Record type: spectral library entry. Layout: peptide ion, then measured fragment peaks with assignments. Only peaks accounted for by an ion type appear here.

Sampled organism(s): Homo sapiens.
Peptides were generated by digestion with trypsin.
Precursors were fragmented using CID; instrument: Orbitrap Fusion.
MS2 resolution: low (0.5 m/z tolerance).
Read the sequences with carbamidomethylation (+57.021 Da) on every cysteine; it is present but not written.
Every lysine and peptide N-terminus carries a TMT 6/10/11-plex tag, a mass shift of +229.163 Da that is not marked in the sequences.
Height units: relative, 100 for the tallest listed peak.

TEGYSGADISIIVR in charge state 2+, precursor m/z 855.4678
{700.42, 100}(y6) {1010.13, 70}(b8) {824.15, 23}(b6) {460.25, 19}(b2) {680.24, 17}(b4) {1250.41, 14}(y12) {597.15, 13}(y11^2) {652.26, 11}(a4) {767.19, 11}(b5) {331.25, 11}(b1)
{815.35, 10}(y7) {943.34, 10}(y9)
Conf.: very high